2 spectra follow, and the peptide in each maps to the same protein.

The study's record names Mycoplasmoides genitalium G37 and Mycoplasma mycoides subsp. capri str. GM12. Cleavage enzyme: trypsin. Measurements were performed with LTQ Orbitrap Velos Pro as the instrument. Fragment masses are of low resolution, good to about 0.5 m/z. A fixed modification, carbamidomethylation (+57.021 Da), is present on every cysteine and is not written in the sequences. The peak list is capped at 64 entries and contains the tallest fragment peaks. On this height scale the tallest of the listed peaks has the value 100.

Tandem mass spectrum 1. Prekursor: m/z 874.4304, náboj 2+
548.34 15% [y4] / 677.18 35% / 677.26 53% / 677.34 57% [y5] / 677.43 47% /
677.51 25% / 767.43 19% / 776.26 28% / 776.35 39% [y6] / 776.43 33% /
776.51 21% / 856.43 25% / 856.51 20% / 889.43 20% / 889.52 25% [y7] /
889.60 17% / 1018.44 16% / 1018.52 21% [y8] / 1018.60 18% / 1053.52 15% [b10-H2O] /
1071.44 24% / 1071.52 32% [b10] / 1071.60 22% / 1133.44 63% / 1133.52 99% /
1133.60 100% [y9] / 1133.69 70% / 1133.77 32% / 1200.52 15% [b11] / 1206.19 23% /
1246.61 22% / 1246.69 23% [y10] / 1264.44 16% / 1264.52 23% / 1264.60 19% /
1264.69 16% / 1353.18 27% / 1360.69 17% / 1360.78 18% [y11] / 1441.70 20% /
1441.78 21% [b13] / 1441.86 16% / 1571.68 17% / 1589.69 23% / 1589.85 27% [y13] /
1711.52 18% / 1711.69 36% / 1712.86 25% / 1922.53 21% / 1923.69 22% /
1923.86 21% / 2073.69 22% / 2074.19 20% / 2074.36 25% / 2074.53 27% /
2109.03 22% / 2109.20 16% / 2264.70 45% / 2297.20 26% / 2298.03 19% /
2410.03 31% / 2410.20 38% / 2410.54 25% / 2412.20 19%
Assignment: ASTQNIDELVEQICK [near certain, 99%]

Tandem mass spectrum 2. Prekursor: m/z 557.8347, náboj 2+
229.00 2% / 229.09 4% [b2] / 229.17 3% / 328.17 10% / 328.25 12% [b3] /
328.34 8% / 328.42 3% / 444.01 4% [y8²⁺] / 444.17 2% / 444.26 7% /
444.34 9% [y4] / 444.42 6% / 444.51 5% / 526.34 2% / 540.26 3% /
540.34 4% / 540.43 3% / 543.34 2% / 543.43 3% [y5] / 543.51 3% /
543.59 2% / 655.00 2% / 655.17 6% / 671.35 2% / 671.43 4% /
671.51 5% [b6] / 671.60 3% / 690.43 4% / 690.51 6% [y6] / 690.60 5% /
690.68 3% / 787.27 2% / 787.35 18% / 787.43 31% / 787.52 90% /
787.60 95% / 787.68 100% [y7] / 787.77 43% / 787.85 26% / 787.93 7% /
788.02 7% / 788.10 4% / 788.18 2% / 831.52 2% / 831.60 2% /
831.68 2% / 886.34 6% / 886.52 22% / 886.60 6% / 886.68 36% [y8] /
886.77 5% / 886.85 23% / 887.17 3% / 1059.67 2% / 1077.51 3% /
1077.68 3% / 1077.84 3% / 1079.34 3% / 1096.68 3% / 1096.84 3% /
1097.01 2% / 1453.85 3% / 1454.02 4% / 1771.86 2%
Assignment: LDVPFVGLVR [near certain, 99%]

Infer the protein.
Energy-coupling factor transporter ATP-binding protein EcfA1 (ecfA1, Q6MSQ1, Mycoplasma mycoides).

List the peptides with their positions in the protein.
LDVPFVGLVR (373-382), ASTQNIDELVEQICK (393-407).

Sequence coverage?
That is 25 of 408 residues, so 6%.